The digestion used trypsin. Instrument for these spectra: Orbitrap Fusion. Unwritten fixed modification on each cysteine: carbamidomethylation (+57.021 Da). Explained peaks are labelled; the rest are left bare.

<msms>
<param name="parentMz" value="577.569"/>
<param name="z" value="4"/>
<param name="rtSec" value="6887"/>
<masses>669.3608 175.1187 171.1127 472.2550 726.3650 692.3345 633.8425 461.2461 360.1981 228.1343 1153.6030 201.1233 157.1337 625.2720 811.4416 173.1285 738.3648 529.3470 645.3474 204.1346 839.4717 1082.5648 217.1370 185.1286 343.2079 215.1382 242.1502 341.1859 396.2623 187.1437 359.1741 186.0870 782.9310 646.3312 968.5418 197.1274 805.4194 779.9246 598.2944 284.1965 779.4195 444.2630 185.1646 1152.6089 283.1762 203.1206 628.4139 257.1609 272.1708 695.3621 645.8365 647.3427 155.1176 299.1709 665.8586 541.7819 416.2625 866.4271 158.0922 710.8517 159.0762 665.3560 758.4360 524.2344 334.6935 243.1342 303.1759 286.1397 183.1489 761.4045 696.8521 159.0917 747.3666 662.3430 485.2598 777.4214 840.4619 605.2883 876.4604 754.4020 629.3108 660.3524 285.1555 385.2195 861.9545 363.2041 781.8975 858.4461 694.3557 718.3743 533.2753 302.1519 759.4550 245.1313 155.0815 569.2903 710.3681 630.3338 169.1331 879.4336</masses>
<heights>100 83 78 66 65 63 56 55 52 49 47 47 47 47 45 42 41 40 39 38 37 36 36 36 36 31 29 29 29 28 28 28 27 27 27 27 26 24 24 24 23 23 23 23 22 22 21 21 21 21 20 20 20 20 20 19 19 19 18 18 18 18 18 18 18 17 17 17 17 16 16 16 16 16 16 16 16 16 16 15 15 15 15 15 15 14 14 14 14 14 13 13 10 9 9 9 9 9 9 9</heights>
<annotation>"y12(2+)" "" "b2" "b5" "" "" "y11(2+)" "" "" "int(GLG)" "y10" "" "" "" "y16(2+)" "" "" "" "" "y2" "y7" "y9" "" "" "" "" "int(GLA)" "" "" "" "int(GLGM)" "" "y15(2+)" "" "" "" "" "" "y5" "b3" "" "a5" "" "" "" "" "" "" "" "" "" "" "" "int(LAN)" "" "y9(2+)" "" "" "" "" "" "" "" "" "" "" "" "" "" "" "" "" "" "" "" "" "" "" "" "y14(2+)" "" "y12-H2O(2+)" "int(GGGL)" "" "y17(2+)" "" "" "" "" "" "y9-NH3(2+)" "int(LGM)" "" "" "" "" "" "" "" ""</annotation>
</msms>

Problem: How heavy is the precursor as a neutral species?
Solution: It comes to 2306.247 Da, via (m/z − 1.00728) × 4.

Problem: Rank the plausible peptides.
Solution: {"IGLGMLTGGGLALANELKQEHGK": "99%"}

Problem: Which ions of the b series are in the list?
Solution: b2, b3 and b5.

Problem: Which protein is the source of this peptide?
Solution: Orotidine 5'-phosphate decarboxylase (pyrF, Q5LND3, Ruegeria pomeroyi), residues 35 to 57.